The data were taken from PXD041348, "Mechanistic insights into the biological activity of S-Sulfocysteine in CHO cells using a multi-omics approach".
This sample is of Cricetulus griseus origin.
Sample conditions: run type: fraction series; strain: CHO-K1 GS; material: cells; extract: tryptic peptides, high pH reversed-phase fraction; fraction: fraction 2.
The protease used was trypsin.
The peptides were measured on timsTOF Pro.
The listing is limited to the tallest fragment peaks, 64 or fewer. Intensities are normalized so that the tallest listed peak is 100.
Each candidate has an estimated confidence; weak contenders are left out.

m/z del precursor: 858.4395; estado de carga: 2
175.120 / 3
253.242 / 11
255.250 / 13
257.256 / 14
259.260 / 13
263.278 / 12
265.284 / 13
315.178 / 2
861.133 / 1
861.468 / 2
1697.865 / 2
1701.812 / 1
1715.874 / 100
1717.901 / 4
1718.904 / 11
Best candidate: [+304.2071]-GGLSFETTDESLR
Probability correct: 0.60
Neutral mass: 1714.864 Da
Annotation: 175.12 -> y1 | 1715.87 -> precursor